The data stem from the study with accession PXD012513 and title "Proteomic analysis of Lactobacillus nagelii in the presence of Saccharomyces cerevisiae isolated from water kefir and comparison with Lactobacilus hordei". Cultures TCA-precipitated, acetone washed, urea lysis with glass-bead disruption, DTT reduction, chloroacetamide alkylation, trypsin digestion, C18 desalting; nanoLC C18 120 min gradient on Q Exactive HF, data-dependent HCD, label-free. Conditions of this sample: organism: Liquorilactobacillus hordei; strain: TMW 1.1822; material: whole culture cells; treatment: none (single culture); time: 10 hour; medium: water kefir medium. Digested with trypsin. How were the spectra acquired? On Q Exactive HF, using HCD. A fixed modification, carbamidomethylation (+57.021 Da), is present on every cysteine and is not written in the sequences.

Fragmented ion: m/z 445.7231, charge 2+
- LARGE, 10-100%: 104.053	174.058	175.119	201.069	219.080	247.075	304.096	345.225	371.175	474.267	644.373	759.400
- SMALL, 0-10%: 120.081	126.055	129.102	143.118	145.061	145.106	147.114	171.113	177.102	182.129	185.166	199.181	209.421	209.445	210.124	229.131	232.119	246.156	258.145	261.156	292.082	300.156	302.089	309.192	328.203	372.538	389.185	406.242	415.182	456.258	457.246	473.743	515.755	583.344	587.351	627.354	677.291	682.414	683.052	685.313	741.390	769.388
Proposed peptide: MDGLEVAR
Estimated confidence: 99%
Close rivals: none in contention
Molecular formula: C36H63N11O13S
Mass error: -1.2 ppm
Matched intensity: 77%
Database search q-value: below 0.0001
From protein: Transcriptional regulatory protein WalR (BSQ49_00155, A0A3Q8C8B2)
Organism: Liquorilactobacillus hordei
Order not shown by the fragments: none
Peak labels:
644.373: y6
759.400: y7
474.267: y4
104.053: Imm-M
247.075: b2
345.225: y3
304.096: b3
219.080: a2
175.119: y1
246.156: y2
587.351: y5
741.390: y7-H2O
415.182: internal DGLE
171.113: internal GL
143.118: internal GL-CO
300.156: internal GLE
456.258: y4-H2O
229.131: y2-NH3